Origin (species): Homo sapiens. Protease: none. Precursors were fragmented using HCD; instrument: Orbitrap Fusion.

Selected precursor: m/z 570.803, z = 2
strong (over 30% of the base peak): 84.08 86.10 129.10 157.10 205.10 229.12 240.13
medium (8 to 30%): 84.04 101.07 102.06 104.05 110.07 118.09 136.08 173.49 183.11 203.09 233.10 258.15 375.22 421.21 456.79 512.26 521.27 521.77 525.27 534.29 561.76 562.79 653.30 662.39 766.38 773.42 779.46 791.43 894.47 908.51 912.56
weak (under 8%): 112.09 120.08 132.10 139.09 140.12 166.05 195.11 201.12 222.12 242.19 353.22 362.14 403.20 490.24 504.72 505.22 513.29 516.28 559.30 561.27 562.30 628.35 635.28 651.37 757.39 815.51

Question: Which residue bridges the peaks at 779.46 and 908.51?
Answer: The match is glutamate (E): gap 129.05, residue mass 129.04.

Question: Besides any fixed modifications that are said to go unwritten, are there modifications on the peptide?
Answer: No modifications to list.

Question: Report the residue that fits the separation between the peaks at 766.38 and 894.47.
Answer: Here the gap is 128.09, a match for lysine (K) with its residue mass of 128.09.

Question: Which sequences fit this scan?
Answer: TMEKYLKEV, secure, 99%

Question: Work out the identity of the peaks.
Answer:
  84.08 imm. K-NH3
  205.10 a2
  86.10 imm. L/I
  229.12 y2-H2O
  233.10 b2
  908.51 y7
  84.04 imm. E-H2O
  512.26 b8++
  534.29 int. EKYL
  136.08 imm. Y
  653.30 b5
  375.22 y3
  766.38 b6
  102.06 imm. E
  779.46 y6
  421.21 int. EKY
  894.47 b7
  118.09 y1
  104.05 imm. M
  403.20 int. EKY-H2O
  362.14 b3
  635.28 b5-H2O
  651.37 y5
  490.24 b4

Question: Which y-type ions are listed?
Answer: y1, y3, y5, y6 and y7.

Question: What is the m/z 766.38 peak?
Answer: That peak, m/z 766.38, is b6: the first 6 residues (TMEKYL), charge 1+.

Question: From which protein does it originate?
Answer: Choline kinase alpha (CHKA, P35790), residues 252 to 260.